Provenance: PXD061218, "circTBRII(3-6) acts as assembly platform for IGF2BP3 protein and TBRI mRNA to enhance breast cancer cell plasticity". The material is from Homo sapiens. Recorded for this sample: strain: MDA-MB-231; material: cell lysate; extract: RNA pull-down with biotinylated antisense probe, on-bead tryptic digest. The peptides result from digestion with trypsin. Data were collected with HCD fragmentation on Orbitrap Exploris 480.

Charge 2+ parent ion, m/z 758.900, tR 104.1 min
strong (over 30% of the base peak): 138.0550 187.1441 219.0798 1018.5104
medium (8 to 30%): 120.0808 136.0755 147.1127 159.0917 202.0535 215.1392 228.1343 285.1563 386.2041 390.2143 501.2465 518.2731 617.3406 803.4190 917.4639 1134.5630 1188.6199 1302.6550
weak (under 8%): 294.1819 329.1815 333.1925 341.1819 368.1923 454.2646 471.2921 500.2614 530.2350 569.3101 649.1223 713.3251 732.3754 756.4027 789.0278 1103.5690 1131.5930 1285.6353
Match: TINGITNWVQGWK [very high, 99%]
Calculated mass: 1515.7834 Da; Intensity explained: 66%; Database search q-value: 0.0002; Source protein: Ribonuclease H1 (RNASEH1, O60930); Species: Homo sapiens; Residues whose order the peaks leave open: T1-I2
Matched peaks: {"y1 +K": 147.1127, "y2 +W": 333.1925, "y3 +G": 390.2143, "y4 +Q": 518.2731, "y5 +V": 617.3406, "y6 +W": 803.4190, "y7 +N": 917.4639, "y8 +T": 1018.5104, "y9 +I": 1131.5930, "y10 +G": 1188.6199, "y11 +N": 1302.6550, "b2 +TI": 215.1392, "b3 +N": 329.1815, "b4 +G": 386.2041, "y4-H2O": 500.2614, "y4-NH3": 501.2465, "y11-NH3": 1285.6353, "b4-H2O": 368.1923, "a2": 187.1441, "IN internal": 228.1343, "ING internal": 285.1563, "W immonium": 159.0917}